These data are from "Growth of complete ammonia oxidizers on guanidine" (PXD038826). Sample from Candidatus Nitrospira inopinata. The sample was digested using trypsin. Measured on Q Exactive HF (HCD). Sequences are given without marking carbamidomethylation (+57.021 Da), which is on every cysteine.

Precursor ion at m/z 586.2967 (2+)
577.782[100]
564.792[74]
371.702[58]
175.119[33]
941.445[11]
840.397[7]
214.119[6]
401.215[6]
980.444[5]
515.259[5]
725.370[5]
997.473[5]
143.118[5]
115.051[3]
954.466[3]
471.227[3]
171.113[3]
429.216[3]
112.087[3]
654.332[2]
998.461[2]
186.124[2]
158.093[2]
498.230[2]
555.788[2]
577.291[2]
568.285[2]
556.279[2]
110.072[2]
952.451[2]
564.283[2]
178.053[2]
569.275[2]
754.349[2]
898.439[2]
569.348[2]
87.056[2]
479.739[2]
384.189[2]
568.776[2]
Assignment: [+43.0058]-AVTDARNPER (good)
Modifications: carbamylation on the N-terminus
Monoisotopic mass: 1170.5741 Da
Precursor error: +4.0 ppm
Share of listed intensity explained: 72%
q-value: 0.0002
From protein: YokE-like PH domain-containing protein (NITINOP_1903, A0A0S4KWS4)
Taxon: Candidatus Nitrospira
Precursor neutral mass: 1170.579 Da
Peak identities:
m/z 87.056: a1
m/z 112.087: R-NH3 immonium
m/z 115.051: b1
m/z 158.093: y1-NH3
m/z 175.119: y1
m/z 186.124: a2
m/z 214.119: b2
m/z 371.702: y6(2+)
m/z 384.189: y3-NH3
m/z 401.215: y3
m/z 429.216: y7(2+)
m/z 471.227: y8-NH3(2+)
m/z 479.739: y8(2+)
m/z 498.230: y4-NH3
m/z 515.259: y4
m/z 577.291: precursor-H2O(2+)
m/z 577.782: precursor-NH3(2+)
m/z 654.332: y5-NH3
m/z 725.370: y6-NH3
m/z 754.349: b7-NH3
m/z 840.397: y7-NH3
m/z 941.445: y8-NH3
m/z 980.444: b9-NH3
m/z 997.473: b9